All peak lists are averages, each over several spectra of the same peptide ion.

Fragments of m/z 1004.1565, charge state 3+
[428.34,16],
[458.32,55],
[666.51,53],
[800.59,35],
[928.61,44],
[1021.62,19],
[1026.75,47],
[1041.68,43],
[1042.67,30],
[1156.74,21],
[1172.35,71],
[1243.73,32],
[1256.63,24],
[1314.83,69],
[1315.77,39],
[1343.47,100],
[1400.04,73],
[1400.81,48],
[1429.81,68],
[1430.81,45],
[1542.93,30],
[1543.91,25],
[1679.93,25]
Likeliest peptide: LVLGGEVC[+57.0215]MWGEHIDASDIQQTIWPR
Probability: 99%
Molecular formula: C133H204N36O40S2
Monoisotopic mass: 3009.4477 Da
Matched intensity: 86%
Residues whose order the peaks leave open: L1-V2, G4-V7, C8-M9, W10-E12, D15-A16, Q21-I23, W24-R26
Fragment annotation: 1343.47 (y23^2), 1400.04 (y24^2), 1172.35 (y19^2), 1314.83 (y11 or y22^2), 1429.81 (y12), 458.32 (y3), 666.51 (b12^2), 1026.75 (y17^2), 1430.81 (y12 isotope), 928.61 (y7), 1041.68 (y8), 800.59 (y6), 1243.73 (y10), 1542.93 (y13), 1042.67 (y8 isotope), 1679.93 (y14), 1543.91 (y13 isotope), 1156.74 (y9)

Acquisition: Taxon: Zea mays. Frag. method: HCD. Low-resolution MS/MS; allow 0.5 m/z on fragment masses.